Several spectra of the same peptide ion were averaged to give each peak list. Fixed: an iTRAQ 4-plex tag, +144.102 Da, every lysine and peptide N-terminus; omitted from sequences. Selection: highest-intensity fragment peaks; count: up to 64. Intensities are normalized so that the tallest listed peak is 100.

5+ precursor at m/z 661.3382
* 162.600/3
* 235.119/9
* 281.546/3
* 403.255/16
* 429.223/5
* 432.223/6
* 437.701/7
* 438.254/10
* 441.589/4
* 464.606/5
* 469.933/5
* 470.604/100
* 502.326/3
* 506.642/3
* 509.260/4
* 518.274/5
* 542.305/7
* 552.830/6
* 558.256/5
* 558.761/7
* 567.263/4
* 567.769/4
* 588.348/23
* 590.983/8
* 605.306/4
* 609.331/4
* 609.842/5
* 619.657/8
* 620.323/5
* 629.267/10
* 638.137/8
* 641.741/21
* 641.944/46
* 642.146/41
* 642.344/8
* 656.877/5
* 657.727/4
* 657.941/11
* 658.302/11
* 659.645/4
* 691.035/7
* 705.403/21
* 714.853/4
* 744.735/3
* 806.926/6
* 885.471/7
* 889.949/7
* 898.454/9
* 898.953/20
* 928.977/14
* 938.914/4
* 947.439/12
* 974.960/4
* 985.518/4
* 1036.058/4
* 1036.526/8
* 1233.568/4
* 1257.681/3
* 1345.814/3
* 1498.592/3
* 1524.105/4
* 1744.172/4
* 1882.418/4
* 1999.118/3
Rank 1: SQS(+79.97)LPHSATVTLSGTSDPHALADSALSKR (about even); or S(+79.97)QSLPHSATVTLSGTSDPHALADSALSKR (less likely)
The site of the modification is ambiguous.
Taxon: Mus musculus
Peaks accounted for (first sequence): 403.255: y6++, 552.830: y9++, 588.348: y10++, 656.877: y11++, 438.254: y11+++, 705.403: y12++, 470.604: y12+++, 885.471: y16++, 928.977: y17++, 619.657: y17+++, 985.518: y18++, 1036.058: y19++, 691.035: y19+++, 437.701: b6++, 567.263: b9++, 947.439: b17++, 429.223: b3-H3PO4+, 542.305: b4-H3PO4+, 518.274: b9-H3PO4++, 558.256: b9-H2O++, 714.853: b12-H2O++, 898.454: b17-H3PO4++, 641.741: prec-H3PO4^5, 235.119: int(PH), 605.306: int(PHALAD), 567.769: b9++ isotope, 641.944: prec-H3PO4^5 isotope, 642.146: prec-H3PO4^5 2nd isotope, 642.344: prec-H3PO4^5 3rd isotope, 898.953: b17-H3PO4++ isotope

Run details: The sample analysed here came from Mus musculus. Fragmentation type: HCD.